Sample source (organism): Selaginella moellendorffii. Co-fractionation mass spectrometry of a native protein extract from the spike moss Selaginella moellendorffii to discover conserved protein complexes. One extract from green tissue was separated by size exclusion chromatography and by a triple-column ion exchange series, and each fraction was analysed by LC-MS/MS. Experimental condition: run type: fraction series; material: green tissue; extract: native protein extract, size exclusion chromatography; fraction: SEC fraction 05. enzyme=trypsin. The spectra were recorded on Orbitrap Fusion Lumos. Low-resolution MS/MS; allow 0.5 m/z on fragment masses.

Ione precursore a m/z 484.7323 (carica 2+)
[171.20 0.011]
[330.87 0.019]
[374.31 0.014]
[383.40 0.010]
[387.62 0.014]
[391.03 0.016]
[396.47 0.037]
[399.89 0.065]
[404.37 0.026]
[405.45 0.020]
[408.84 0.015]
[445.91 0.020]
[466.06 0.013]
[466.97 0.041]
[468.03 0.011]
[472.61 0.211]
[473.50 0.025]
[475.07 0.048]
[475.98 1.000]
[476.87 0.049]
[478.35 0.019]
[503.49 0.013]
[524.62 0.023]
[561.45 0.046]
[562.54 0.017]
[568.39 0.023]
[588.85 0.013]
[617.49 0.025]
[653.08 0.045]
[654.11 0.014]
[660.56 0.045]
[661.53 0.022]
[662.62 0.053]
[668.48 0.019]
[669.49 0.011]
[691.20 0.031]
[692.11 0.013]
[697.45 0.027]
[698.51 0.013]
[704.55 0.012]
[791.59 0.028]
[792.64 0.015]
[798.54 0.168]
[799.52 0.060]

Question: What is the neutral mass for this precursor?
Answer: Subtract 1.00728 from the m/z and multiply the result by 2: 967.450 Da.

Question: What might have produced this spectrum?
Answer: GLTEYEEK (strong, 95%)

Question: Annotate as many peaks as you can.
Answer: 568.39 y4 | 697.45 y5 | 798.54 y6 | 399.89 y6++ | 475.98 parent-H2O++ | 698.51 y5 M+1 | 799.52 y6 M+1